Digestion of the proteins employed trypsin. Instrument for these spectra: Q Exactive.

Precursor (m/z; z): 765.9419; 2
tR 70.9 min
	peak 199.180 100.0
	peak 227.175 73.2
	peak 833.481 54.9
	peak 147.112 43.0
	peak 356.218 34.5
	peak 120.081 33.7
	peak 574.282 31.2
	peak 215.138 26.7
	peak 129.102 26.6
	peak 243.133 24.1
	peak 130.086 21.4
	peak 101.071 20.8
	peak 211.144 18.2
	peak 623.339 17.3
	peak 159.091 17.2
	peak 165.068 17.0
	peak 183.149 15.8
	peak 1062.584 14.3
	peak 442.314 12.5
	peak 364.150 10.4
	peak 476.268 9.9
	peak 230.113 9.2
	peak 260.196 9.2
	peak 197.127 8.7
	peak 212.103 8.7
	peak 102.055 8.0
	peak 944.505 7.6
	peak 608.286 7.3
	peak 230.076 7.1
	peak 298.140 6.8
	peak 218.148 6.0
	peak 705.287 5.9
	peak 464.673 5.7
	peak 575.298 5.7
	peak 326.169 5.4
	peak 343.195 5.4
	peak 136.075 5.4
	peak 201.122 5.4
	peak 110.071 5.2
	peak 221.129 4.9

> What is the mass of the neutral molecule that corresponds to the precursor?
1529.869 Da, which is the difference m/z − 1.00728 multiplied by 2.

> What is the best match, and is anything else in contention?
LLELTQPIFTDIK (0.99)

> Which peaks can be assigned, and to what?
101.07 -> imm Q, 102.06 -> imm E, 120.08 -> imm F, 129.10 -> y1-H2O, 130.09 -> y1-NH3, 147.11 -> y1, 183.15 -> internal-PI-CO, 197.13 -> internal-LT-H2O, 199.18 -> a2, 211.14 -> internal-PI, 212.10 -> internal-TQ-H2O, 215.14 -> internal-LT, 227.18 -> b2, 230.11 -> internal-TQ, 243.13 -> internal-LE, 260.20 -> y2, 343.20 -> internal-LTQ, 356.22 -> b3, 364.15 -> internal-FTD, 476.27 -> y4, 574.28 -> internal-PIFTD, 623.34 -> y5, 833.48 -> y7, 944.51 -> y8-NH3, 1062.58 -> y9

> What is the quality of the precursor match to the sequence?
Since the calculated m/z is 765.9425, the error works out to -0.8 ppm.

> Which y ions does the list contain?
y1, y2, y4, y5, y7 and y9.